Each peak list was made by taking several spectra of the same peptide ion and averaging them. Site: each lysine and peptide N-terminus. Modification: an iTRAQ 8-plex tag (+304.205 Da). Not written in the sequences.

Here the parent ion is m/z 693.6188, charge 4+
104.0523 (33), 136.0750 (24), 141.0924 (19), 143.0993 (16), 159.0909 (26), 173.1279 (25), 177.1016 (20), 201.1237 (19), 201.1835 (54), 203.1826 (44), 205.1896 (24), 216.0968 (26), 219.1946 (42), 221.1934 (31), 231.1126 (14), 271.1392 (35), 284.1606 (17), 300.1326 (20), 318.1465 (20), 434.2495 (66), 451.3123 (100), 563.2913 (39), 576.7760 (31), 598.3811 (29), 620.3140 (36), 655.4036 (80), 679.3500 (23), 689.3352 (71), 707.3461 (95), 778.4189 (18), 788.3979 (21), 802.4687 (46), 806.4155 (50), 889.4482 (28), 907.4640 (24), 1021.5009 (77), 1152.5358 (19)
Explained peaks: y1 451.3123, y2 598.3811, y3 655.4036, y4 802.4687, b1 434.2495, b2 563.2913, b3 620.3140, b4 707.3461, b5 806.4155, b6 907.4640, b7 1021.5009, b8 1152.5358, b5-H2O 788.3979, b6-H2O 889.4482, a4 679.3500, a5 778.4189, int(VT-CO) 173.1279, int(VT) 201.1237, int(TN) 216.0968, int(VGN) 271.1392, imm(M) 104.0523
Peptide call: EEGSVTNMFTSIVGNVFGFK
Match confidence: 0.99
Alternative assignments: none in contention
PTMs: only the fixed ones; Elemental formula: C111[13C]14H195N29[15N]2O37S; Calculated monoisotopic mass: 2770.4461 Da; Bonds covered: 12 of 19; Order not shown by the fragments: F9-V16

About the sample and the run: Species: Arabidopsis thaliana. MS2 fragmentation method: HCD.